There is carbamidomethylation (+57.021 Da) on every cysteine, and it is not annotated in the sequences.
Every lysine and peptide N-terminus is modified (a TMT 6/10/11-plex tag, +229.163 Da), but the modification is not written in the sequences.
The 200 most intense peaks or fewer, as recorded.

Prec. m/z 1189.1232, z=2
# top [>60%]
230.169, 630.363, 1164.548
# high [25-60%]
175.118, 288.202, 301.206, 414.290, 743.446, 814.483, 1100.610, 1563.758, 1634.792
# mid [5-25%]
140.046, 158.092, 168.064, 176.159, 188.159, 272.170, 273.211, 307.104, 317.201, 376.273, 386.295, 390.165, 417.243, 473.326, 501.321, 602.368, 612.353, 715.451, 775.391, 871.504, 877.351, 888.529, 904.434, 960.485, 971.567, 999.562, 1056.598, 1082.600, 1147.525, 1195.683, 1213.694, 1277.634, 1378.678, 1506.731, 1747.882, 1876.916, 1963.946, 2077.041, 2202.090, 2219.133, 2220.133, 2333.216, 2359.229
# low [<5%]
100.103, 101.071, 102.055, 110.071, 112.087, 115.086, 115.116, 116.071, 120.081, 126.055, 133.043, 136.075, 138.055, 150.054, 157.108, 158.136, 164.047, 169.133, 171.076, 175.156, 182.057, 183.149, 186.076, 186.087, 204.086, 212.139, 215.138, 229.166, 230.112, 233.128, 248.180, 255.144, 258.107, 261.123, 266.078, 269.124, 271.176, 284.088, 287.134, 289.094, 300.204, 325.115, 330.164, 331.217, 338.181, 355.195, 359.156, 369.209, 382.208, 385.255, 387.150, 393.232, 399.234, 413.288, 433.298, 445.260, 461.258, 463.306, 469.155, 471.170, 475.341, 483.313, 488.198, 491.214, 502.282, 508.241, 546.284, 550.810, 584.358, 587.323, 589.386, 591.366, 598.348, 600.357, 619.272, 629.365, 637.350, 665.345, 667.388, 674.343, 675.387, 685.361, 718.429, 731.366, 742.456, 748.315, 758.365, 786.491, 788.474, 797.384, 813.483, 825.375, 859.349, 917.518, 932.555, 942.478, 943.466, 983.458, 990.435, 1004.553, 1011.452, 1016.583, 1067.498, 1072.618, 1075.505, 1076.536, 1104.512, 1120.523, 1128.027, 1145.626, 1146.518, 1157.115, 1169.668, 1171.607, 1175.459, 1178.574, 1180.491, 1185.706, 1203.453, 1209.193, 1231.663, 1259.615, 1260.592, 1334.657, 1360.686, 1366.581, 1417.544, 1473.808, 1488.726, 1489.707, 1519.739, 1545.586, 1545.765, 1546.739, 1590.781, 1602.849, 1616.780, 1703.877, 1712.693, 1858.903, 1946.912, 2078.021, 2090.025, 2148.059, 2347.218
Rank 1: ALSEIAGQTLPYETQEEIR
Certainty: near certain, 99%
Other contenders: none in contention
Formula: C101[13C]4H170N25[15N]O36
Calculated mass: 2376.2376 Da
Intensity explained: 73%
Bond coverage: 18 of 18
Source protein: NADH-ubiquinone oxidoreductase 75 kDa subunit, mitochondrial (NEMVEDRAFT_v1g226219, A7RI03)
Protein positions: 632-650
Species: Nematostella vectensis
Order not fixed by the main ion series: none
Assignments:
175.12,y1
288.20,y2
417.24,y3
546.28,y4
674.34,y5
775.39,y6
904.43,y7
1067.50,y8
1164.55,y9
1277.63,y10
1378.68,y11
1506.73,y12
1563.76,y13
1634.79,y14
1747.88,y15
1876.92,y16
1963.95,y17
2077.04,y18
301.21,b1
414.29,b2
501.32,b3
630.36,b4
743.45,b5
814.48,b6
871.50,b7
999.56,b8
1100.61,b9
1213.69,b10
1473.81,b12
1602.85,b13
2090.03,b17
157.11,y1-H2O
158.09,y1-NH3
271.18,y2-NH3
399.23,y3-H2O
758.37,y6-NH3
1147.53,y9-NH3
1259.62,y10-H2O
1488.73,y12-H2O
1489.71,y12-NH3
1546.74,y13-NH3
1616.78,y14-H2O
1858.90,y16-H2O
1946.91,y17-NH3
483.31,b3-H2O
612.35,b4-H2O
1082.60,b9-H2O
1195.68,b10-H2O
273.21,a1
386.30,a2
473.33,a3
602.37,a4
715.45,a5
786.49,a6
971.57,a8
1072.62,a9
1185.71,a10
186.09,internal-GQ
215.14,internal-TL
230.11,internal-QT
233.13,internal-PY-CO
258.11,internal-QE
261.12,internal-PY
269.12,internal-GQT-H2O
287.13,internal-GQT
330.16,internal-LSE
359.16,internal-ETQ
387.15,internal-QEE
390.17,internal-PYE
488.20,internal-ETQE
491.21,internal-PYET
619.27,internal-PYETQ
748.32,internal-PYETQE
101.07,immonium Q
102.06,immonium E
112.09,immonium R-NH3
136.08,immonium Y
230.17,tag ion

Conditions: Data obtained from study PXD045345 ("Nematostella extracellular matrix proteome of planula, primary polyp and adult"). The sample material stems from Nematostella vectensis. Sample details: material: decellularized mesoglea (extracellular matrix). Digested with trypsin. Note that the instrument was Q Exactive.